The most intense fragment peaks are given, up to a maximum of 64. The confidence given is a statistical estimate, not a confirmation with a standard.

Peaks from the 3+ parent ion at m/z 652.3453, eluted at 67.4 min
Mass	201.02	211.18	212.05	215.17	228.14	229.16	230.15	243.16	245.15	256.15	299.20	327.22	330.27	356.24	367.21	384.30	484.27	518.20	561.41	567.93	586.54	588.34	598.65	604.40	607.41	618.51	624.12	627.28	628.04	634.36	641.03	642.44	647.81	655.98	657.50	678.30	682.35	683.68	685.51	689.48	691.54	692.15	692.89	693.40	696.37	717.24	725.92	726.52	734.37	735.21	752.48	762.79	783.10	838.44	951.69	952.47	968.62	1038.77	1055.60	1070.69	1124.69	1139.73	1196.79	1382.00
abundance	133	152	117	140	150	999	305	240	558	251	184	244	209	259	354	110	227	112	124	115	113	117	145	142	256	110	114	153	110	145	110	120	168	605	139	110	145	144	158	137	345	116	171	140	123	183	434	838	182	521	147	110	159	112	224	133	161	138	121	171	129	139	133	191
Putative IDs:
- VGVAGVMSHISTGGGASLELL, probability 99%
Mods: none | Chemical formula: C84H143N23O28S | Theoretical neutral mass: 1954.0194 Da | Explained intensity: 35% | Cleavages seen: 11 of 20 | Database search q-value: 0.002 | Termini: one end was not made by the enzyme | Residues whose order the peaks leave open: V1-V3, V6-H9, S11-T12, L18-E19
Peak labels: 228.14 a3, 245.15 y2, 256.15 b3, 327.22 b4, 356.24 y3-H2O or a5, 384.30 b5, 561.41 b12-H2O++, 618.51 b14-H2O++, 627.28 b14++ or y6-H2O, 655.98 b15++, 682.35 b16-H2O++, 691.54 b16++, 725.92 b17-H2O++, 735.21 b17++, 838.44 b9, 951.69 b10, 1139.73 b12, 1196.79 b13

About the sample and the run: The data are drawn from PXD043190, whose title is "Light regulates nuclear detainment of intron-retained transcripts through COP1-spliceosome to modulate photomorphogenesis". The specimen is from Arabidopsis thaliana. Experimental condition: genotype: DCS4 overexpression (Flag tag); treatment: immunoprecipitation bait DCS4 (Flag tag). Protease: trypsin. Instrument: Orbitrap Fusion (fragmentation by HCD). Fragment m/z values are accurate only to about 0.5.